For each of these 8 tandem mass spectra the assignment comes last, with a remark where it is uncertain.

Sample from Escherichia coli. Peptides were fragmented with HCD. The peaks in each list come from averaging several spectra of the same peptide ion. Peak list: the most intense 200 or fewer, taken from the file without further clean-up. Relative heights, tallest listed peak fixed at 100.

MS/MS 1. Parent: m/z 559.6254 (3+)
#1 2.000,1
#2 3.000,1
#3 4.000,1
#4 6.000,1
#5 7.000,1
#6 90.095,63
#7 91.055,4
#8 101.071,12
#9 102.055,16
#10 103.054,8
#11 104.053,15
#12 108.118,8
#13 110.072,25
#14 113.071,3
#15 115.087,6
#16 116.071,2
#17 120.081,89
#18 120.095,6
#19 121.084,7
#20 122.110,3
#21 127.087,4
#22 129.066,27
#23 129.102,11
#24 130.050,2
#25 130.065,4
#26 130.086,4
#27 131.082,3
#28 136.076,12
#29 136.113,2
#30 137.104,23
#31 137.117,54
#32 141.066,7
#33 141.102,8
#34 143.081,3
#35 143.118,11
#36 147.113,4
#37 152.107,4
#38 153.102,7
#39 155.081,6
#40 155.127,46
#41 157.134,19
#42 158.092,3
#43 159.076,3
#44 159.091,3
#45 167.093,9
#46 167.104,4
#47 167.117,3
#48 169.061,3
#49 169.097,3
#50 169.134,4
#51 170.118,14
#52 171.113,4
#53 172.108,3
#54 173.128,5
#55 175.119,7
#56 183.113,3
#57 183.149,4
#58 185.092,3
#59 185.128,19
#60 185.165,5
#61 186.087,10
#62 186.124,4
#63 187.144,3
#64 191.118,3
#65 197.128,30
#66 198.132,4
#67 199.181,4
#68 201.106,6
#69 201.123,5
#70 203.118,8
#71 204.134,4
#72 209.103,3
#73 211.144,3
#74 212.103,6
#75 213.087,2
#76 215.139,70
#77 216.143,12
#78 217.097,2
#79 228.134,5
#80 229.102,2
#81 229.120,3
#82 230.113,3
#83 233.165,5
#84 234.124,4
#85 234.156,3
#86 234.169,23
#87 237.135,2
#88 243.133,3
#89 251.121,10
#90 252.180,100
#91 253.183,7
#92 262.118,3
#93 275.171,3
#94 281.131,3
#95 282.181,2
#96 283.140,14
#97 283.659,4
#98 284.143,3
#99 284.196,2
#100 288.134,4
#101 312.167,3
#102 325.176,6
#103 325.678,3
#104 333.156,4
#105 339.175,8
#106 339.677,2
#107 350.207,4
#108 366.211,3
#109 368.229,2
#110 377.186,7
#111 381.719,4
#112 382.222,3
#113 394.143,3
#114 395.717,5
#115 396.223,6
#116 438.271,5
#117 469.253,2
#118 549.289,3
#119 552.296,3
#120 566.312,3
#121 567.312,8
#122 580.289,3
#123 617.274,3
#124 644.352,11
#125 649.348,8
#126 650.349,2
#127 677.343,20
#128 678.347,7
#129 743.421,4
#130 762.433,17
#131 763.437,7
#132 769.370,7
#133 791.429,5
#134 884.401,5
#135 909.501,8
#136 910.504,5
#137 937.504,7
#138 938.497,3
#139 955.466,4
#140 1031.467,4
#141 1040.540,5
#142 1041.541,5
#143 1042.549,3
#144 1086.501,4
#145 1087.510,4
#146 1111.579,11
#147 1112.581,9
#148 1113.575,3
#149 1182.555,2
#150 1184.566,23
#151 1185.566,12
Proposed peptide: EIPMR(+10.01)PGQLFMDPK(+8.01) (90%)
Chemical formula: C62[13C]12H119N13[15N]6O20S2
Share of listed intensity explained: 40%
Annotated peaks:
y2	252.180
imm F	120.081
a2	215.139
y1-H2O	137.117
y1	155.127
y2-H2O	234.169
int PMR(+10.01)PGQ	677.343
a1	102.055
imm M	104.053
int PGQ	283.140
a2 13C	216.143
imm Q	101.071
int PMR(+10.01)PGQ 13C	678.347
imm F 13C	121.084
y2 13C	253.183
b7^2	396.223
y9	1040.540
y9 13C	1041.541
b7	791.429
int FMD	394.143
b2	243.133
int PMR(+10.01)PG	549.289
y9 13C2	1042.549
int PGQ 13C	284.143

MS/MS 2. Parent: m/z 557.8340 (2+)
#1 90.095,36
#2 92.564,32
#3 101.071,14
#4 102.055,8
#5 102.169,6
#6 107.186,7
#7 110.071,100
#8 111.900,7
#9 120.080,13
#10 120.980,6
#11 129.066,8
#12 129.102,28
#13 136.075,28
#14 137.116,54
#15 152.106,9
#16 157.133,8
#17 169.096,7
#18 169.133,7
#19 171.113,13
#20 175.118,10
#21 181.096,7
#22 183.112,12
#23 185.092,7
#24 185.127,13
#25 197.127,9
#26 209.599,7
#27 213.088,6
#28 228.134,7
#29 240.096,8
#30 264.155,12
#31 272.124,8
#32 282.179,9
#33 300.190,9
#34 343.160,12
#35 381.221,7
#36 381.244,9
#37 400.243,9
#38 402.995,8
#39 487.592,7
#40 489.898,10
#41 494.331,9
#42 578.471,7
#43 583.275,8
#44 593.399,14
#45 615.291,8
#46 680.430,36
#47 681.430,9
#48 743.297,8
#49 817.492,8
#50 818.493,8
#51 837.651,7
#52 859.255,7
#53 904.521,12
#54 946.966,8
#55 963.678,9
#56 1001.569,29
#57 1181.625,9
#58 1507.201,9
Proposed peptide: LPSHSVIVPR(+10.01) (99%)
Chemical formula: C44[13C]6H85N11[15N]4O13
Share of listed intensity explained: 35%
Annotated peaks:
imm H	110.071
y6	680.430
y9	1001.569
y5	593.399
y1	185.127
y8	904.521
y3	381.244
y6 13C	681.430
y7-H2O^2	400.243
y2	282.179
y4	494.331
int SVI	300.190
y7	817.492
y7 13C	818.493

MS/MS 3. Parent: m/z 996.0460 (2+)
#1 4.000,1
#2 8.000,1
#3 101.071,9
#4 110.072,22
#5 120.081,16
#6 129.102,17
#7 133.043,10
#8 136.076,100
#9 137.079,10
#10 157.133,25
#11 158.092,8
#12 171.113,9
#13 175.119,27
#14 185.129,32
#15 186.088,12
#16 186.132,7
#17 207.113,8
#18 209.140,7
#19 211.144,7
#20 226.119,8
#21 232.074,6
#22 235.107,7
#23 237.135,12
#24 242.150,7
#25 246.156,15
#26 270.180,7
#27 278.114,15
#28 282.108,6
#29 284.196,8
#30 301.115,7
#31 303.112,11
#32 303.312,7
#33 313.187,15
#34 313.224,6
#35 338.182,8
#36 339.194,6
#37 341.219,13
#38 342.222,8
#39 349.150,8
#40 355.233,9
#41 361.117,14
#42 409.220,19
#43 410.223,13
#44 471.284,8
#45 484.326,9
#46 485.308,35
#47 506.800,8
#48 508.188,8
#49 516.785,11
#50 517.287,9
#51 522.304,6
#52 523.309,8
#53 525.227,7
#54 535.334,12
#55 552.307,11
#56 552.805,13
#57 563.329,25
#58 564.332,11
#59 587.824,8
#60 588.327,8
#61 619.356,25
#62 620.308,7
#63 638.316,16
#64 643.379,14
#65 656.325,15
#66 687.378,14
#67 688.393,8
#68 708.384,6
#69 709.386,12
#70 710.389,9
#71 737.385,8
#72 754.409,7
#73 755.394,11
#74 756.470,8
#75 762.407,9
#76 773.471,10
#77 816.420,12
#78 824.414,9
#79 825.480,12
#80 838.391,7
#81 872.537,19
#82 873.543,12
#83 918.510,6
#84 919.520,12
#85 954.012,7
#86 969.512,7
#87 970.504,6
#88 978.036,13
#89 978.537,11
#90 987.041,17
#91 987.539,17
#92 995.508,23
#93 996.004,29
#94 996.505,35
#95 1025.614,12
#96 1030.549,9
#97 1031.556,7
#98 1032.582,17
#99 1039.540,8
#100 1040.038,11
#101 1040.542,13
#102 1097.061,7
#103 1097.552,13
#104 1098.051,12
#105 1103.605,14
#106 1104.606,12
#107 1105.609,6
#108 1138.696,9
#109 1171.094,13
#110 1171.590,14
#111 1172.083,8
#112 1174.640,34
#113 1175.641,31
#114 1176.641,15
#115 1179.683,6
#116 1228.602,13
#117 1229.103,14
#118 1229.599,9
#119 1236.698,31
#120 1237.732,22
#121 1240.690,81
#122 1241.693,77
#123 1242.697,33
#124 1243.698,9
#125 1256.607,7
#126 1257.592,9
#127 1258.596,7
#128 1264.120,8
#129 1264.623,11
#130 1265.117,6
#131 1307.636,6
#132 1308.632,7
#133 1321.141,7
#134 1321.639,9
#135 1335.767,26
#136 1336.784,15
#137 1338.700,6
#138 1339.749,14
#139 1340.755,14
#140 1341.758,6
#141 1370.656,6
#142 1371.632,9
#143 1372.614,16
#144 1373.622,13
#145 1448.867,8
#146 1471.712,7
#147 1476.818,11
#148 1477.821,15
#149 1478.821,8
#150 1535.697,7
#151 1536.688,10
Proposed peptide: (+42.01)-EQDKIVGFLYLGTPQLK (85%) / EQDK(+42.01)IVGFLYLGTPQLK (10%)
Same sequence; the site is what is uncertain.
Chemical formula: C93H147N21O27
Share of listed intensity explained: 20%
Annotated peaks (top candidate):
imm Y	136.076
y4	485.308
y11	1236.698
y12	1335.767
precursor-H2O^2	987.041
y1-H2O	129.102
precursor-H2O^2 13C	987.539
imm F	120.081
b5-H2O	638.316
b5	656.325
y12 13C	1336.784
y6	643.379
y8	919.520
b6	755.394
imm Y 13C	137.079
imm Q	101.071
y7	756.470
y13	1448.867
b6-H2O	737.385
int IVG	270.180
b4-H2O	525.227
b2-H2O	282.108
y10	1179.683

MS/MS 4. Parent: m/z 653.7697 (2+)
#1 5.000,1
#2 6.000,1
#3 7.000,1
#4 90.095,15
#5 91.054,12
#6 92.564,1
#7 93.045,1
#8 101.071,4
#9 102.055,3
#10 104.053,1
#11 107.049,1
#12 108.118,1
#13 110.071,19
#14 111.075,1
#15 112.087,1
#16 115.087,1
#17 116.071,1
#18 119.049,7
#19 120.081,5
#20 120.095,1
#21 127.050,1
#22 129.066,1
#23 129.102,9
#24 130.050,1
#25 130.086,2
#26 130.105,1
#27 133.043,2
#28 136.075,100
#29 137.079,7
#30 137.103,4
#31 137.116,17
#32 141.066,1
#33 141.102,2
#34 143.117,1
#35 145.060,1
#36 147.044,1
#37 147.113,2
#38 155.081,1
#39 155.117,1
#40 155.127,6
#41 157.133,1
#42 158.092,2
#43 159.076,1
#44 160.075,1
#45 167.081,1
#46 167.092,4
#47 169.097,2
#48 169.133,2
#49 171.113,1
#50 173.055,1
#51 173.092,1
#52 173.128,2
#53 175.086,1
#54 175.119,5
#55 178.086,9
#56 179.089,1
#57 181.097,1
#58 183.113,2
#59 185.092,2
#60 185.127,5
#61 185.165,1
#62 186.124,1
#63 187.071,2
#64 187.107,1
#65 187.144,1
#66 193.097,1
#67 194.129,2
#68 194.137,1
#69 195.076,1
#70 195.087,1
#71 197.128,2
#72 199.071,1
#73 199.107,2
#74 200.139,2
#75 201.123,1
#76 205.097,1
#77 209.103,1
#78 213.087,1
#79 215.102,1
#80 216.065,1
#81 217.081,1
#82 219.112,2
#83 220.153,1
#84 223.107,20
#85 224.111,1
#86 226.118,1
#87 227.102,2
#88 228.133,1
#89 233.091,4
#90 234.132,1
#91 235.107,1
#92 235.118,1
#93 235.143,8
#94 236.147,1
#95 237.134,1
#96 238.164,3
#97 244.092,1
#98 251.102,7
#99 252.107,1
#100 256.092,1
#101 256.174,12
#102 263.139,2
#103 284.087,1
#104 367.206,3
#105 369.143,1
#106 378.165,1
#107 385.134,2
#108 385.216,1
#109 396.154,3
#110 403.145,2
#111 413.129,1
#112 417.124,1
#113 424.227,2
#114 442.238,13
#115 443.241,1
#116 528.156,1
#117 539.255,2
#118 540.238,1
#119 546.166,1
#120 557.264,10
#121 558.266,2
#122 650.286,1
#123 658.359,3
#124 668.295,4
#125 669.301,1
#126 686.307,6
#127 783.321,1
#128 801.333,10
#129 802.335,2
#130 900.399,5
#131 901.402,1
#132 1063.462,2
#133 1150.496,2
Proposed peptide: YSYVDEN(+0.98)GETK(+0.98) (60%)
Annotated peaks:
imm Y	136.075
a2	223.107
b2	251.102
imm Y 13C	137.079
b2-H2O	233.091
b3-H2O	396.154
imm E	102.055
y1-H2O	130.086
int N(+0.98)GET	403.145
a2 13C	224.111
int YVD	378.165
int DEN(+0.98)G	417.124
b2 13C	252.107

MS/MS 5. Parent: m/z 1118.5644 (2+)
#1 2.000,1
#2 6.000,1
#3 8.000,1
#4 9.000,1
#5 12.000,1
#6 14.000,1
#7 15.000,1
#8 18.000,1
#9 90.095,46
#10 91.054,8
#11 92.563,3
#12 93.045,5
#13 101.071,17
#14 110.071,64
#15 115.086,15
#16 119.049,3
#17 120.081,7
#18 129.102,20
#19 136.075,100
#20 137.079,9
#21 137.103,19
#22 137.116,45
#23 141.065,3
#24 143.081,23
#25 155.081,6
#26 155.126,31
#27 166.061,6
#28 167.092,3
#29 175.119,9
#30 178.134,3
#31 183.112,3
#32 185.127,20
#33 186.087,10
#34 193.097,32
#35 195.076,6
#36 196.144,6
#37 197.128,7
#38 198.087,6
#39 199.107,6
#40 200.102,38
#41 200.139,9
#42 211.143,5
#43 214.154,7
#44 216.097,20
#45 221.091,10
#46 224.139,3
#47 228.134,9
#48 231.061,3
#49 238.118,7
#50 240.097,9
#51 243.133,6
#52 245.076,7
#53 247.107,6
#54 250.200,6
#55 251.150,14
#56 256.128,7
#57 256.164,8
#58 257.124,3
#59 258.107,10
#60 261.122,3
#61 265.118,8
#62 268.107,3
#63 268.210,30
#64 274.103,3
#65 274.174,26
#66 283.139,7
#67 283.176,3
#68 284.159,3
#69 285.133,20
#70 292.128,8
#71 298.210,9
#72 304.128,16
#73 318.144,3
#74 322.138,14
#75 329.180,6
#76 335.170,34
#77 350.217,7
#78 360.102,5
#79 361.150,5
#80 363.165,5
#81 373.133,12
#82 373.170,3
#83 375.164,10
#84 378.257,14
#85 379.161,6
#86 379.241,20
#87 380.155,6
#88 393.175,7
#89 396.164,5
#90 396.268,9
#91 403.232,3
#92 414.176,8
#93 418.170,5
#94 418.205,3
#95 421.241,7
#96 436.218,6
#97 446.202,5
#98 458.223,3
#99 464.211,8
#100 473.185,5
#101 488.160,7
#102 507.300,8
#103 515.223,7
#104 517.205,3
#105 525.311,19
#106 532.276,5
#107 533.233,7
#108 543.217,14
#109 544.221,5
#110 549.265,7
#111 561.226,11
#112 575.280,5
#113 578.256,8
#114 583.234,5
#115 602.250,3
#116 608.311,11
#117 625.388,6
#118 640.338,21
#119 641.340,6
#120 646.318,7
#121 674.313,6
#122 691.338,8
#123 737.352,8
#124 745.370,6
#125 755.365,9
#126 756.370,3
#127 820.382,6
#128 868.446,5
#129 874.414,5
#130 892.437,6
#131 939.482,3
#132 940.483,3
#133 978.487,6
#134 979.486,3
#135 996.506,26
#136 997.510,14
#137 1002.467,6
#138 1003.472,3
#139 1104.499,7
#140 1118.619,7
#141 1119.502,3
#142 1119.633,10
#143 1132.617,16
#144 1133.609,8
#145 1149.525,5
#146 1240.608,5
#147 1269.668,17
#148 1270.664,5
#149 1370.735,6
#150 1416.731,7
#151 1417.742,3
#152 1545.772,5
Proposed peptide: AAGYTNIEFHK(+8.01)GALDDEQLK(+8.01) (99%)
Chemical formula: C86[13C]12H150N22[15N]4O33
Share of listed intensity explained: 70%
Annotated peaks:
imm Y	136.075
imm H	110.071
y1-H2O	137.116
b3	200.102
a4	335.170
int GY-CO	193.097
y1	155.126
y2	268.210
int HK(+8.01)	274.174
y9	996.506
b2	143.081
y5	640.338
y3-NH3	379.241
int TN	216.097
int AL	185.127
int FH	285.133
y4	525.311
imm Q	101.071
y11	1269.668
y10	1132.617
int GYT-H2O	304.128
a2	115.086
y3-H2O	378.257
int GYT	322.138
y9 13C	997.510
int DEQ	373.133
b6-NH3	561.226
int GY	221.091
int EQ	258.107
int EQ-H2O	240.097
y3	396.268
y6	755.365
imm Y 13C	137.079
int NI	228.134
int NI-CO	200.139
b7	691.338
b5	464.211
int EFH	414.176
b6	578.256
y10 13C	1133.609
int AGY	292.128
y6-H2O	737.352
int YT	265.118
y4-H2O	507.300
int FHK(+8.01)	421.241
int DDEQ	488.160
y12	1416.731
int AGYT	393.175
int DE	245.076
imm F	120.081
b10	1104.499
y9-H2O	978.487
int TN-H2O	198.087
int YT-H2O	247.107
int TNI	329.180
b7-NH3	674.313
int IE	243.133
int YTN	379.161
a5	436.218
y2-H2O	250.200
b8	820.382
y5 13C	641.340
y11 13C	1270.664
b5-H2O	446.202
b4	363.165
int EFH-H2O	396.164
y13	1545.772
y7	868.446
b11	1240.608
int DDE	360.102
int LDDE	473.185
int YTN-H2O	361.150
y8	939.482
y6 13C	756.370
y9-H2O 13C	979.486
y12 13C	1417.742
y8 13C	940.483
int TNIE	458.223
int DD	231.061

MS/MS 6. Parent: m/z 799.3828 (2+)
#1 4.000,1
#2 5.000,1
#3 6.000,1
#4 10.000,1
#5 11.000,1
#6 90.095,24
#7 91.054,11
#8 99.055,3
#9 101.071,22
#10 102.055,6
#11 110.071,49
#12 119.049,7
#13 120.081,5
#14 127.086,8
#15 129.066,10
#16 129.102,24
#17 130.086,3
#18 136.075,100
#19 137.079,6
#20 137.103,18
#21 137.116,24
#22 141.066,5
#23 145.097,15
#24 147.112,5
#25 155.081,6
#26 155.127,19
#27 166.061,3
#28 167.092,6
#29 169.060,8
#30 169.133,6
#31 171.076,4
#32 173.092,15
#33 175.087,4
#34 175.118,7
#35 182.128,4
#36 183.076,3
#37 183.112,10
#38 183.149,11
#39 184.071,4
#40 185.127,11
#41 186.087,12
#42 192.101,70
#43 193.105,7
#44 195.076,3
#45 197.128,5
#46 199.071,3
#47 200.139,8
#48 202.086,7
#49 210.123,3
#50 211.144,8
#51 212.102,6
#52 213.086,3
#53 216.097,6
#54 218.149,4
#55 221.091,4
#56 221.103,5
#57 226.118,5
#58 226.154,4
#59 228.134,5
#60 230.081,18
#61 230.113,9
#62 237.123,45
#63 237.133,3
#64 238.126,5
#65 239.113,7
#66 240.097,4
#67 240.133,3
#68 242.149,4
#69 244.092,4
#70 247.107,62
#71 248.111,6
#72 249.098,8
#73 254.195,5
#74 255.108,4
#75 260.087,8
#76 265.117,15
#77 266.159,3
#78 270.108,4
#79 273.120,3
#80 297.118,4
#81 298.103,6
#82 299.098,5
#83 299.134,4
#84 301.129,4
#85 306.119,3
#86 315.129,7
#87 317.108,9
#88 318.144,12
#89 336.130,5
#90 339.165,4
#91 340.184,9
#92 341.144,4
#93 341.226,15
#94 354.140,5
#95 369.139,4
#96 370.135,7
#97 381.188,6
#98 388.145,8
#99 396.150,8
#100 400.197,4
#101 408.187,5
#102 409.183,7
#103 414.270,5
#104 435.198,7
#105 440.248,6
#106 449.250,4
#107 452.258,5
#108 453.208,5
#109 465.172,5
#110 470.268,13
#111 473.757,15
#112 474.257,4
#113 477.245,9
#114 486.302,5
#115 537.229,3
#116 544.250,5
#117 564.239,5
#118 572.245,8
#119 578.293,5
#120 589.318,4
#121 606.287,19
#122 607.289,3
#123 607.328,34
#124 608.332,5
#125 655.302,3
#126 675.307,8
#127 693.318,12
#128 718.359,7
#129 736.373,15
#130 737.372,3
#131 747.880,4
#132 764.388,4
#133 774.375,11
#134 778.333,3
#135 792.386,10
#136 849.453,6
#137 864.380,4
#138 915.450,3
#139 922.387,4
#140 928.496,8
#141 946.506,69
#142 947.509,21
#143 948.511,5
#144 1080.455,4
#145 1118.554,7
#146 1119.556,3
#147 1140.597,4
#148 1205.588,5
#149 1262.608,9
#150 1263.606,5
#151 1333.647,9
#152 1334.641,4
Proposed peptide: YTAGSGDPLEHESVK(+8.01) (99%)
Chemical formula: C62[13C]6H104N16[15N]2O26
Share of listed intensity explained: 60%
Annotated peaks:
imm Y	136.075
y8	946.506
b2-H2O	247.107
imm H	110.071
a2	237.123
y5	607.328
y1-H2O	137.116
int AG-CO	101.071
y8 13C	947.509
y1	155.127
int PLEHE	606.287
y6	736.373
b2	265.117
int TA	173.092
int TA-CO	145.097
y8^2	473.757
y3	341.226
y4	470.268
int PLEHES	693.318
b3-H2O	318.144
int PL-CO	183.149
int AG	129.066
int GSGD	317.108
y12	1262.608
int PLEH	477.245
int PLE	340.184
int TAG	230.113
y13	1333.647
int PL	211.144
int EHE	396.150
y8-H2O	928.496
int SGD	260.087
y6-H2O	718.359
int GSG	202.086
y10	1118.554
imm E	102.055
imm Y 13C	137.079
b2-H2O 13C	248.111
int AGS	216.097
int TAG-H2O	212.102
y7	849.453
int TA-H2O	155.081
int HES	354.140
y11	1205.588
y8 13C2	948.511
y5 13C	608.332
int HES-H2O	336.130
int HESV	453.208
y4-H2O	452.258
y12 13C	1263.606
y2	254.195
a2 13C	238.126
int GSG-H2O	184.071
y5-H2O	589.318
int GDP	270.108
y13 13C	1334.641
y8^2 13C	474.257
y6 13C	737.372
b6	537.229
int PLEHE 13C	607.289
int DP	213.086
y10 13C	1119.556
int AGSG	273.120

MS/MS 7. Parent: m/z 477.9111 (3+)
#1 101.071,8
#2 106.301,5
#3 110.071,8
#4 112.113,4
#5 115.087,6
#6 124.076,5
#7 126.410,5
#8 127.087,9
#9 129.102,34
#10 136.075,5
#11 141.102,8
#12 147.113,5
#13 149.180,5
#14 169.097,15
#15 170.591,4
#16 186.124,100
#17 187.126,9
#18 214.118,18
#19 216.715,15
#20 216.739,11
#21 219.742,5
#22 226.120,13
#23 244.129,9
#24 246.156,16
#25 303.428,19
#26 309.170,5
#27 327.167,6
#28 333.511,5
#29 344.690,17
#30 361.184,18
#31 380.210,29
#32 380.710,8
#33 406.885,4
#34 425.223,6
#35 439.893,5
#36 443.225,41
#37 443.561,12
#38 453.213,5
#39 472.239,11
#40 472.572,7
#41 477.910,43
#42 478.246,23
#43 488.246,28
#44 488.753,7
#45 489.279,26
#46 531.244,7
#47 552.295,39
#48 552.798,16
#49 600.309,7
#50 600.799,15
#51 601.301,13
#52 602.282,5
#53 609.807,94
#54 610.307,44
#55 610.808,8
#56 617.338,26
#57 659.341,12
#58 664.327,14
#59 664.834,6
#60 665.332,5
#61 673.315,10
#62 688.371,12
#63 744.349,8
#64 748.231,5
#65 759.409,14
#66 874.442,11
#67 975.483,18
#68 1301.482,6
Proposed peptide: NVDKTDAAQK(+71.04)DR (99%)
Chemical formula: C57H98N20O23
Share of listed intensity explained: 69%
Annotated peaks:
a2	186.124
y10^2	609.807
y10^2 13C	610.307
precursor^3	477.910
int QK(+71.04)D	443.225
y9^2	552.295
y6^2	380.210
y8^2	488.246
y3	489.279
y4	617.338
precursor^3 13C	478.246
y8	975.483
b2	214.118
y5^2	344.690
y9^2 13C	552.798
y10-H2O^2	600.799
y6	759.409
y10-H2O^2 13C	601.301
y11^2	659.341
y5	688.371
y7	874.442
b6	673.315
a2 13C	187.126
int DK	244.129
y6^2 13C	380.710
b7	744.349
y10^2 13C2	610.808
imm Q	101.071
y4-NH3	600.309
y8^2 13C	488.753
y11^3	439.893
y4^2	309.170

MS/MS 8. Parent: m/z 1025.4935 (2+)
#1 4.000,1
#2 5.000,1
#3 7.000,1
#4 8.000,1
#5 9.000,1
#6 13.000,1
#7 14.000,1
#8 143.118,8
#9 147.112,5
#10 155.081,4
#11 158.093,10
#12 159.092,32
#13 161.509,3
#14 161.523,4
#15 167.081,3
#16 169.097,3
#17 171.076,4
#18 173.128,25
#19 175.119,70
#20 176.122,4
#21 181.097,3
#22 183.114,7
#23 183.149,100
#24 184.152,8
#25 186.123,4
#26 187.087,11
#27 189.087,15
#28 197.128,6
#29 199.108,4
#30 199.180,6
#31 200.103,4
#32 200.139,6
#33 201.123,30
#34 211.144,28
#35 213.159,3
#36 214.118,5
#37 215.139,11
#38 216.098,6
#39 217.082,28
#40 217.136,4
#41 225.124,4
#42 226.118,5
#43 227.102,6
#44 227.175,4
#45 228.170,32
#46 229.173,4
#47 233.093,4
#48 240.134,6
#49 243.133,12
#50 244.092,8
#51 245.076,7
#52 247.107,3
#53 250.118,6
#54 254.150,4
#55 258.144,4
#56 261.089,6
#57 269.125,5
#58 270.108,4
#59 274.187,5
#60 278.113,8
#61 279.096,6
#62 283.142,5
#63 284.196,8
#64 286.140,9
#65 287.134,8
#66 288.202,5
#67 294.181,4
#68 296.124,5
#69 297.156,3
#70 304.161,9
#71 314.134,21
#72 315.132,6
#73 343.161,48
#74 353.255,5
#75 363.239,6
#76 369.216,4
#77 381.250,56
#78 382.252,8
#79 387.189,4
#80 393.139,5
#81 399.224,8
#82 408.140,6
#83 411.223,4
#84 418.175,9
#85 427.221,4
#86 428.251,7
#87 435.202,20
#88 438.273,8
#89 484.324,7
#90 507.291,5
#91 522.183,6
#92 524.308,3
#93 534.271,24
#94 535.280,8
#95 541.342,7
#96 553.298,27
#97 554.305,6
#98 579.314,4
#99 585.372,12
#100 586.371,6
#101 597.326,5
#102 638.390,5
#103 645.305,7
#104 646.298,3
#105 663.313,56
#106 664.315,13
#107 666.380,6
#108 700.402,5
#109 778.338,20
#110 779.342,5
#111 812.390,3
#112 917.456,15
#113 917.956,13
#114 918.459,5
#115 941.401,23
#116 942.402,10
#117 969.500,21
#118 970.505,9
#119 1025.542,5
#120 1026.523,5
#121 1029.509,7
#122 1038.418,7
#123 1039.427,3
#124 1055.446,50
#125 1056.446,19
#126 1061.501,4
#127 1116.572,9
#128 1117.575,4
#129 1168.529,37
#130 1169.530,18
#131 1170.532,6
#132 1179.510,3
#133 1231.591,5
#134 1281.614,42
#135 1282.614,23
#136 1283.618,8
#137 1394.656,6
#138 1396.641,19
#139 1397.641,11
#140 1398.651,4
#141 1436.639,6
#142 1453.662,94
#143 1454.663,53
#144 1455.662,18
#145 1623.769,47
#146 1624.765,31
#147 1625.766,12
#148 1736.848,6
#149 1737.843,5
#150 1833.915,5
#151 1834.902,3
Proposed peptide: SEPIK(+42.01)GDLLNYDEVMER (99%)
Chemical formula: C88H140N22O32S
Share of listed intensity explained: 75%
Annotated peaks:
int PI-CO	183.149
y12	1453.662
y1	175.119
y5	663.313
int PIK(+42.01)	381.250
y12 13C	1454.663
y8	1055.446
int K(+42.01)GD	343.161
y13	1623.769
y10	1281.614
y9	1168.529
y13 13C	1624.765
b2	217.082
int PI	211.144
int PIK(+42.01)GD	553.298
y4	534.271
y10 13C	1282.614
y7	941.401
b3	314.134
y3	435.202
y6	778.338
y8 13C	1056.446
y11	1396.641
y12 13C2	1455.662
y9 13C	1169.530
y15^2	917.456
a2	189.087
y15^2 13C	917.956
y5 13C	664.315
y13 13C2	1625.766
y11 13C	1397.641
y1-NH3	158.093
y7 13C	942.402
y2	304.161
y3-NH3	418.175
a3	286.140
int PIK(+42.01)G	438.273
int PIK(+42.01) 13C	382.252
int NY	278.113
y2-NH3	287.134
y10 13C2	1283.618
imm K(ac)	143.118
int IK(+42.01)	284.196
a4	399.224
int PI-CO 13C	184.152
y4 13C	535.280
y8-NH3	1038.418
y5-H2O	645.305
int DE	245.076
b3 13C	315.132
int ME	261.089
int NY-CO	250.118
int PIK(+42.01)GDL	666.380
int PIK(+42.01)GD 13C	554.305
y12-NH3	1436.639
int EP	227.102
int NYDE	522.183
y9 13C2	1170.532
y14	1736.848
int YD	279.096
int YDE	408.140
int LL-CO	199.180
y6 13C	779.342
b5	597.326
y14 13C	1737.843
y15	1833.915
int NYD	393.139
y15^2 13C2	918.459
b3-H2O	296.124
int ME-CO	233.093
b4	427.221
int LL	227.175
y1 13C	176.122
y11 13C2	1398.651
b5-H2O	579.314
int EP-CO	199.108
y8-NH3 13C	1039.427
y13^2	812.390
y15 13C	1834.902
y5-H2O 13C	646.298